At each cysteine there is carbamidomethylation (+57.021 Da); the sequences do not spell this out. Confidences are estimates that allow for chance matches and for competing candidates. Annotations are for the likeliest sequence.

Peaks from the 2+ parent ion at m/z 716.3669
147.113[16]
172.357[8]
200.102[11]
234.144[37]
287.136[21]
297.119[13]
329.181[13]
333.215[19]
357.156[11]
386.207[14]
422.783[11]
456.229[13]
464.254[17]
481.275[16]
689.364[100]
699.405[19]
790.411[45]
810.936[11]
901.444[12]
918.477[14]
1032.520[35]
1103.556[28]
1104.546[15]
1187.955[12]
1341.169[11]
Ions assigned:
147.113	y1 +K
234.144	y2 +S
333.215	y3 +V
464.254	y4 +M
689.364	y6 +PQ
790.411	y7 +T
918.477	y8 +Q
1032.520	y9 +N
1103.556	y10 +A
329.181	b3 +LSQ
901.444	y8-NH3
200.102	internal-QA
287.136	internal-SQA
456.229	internal-PQMV
Peptide: LSQANQTPQMVSK, secure, 99%
Modified residues: none
Molecular formula: C59H102N18O21S
Theoretical neutral mass: 1430.7188 Da
Share of listed intensity explained: 73%
Order taken from the database: L1-Q3, P8-Q9

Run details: Protease: trypsin. Fragmentation was carried out by HCD, with Q Exactive HF as the instrument.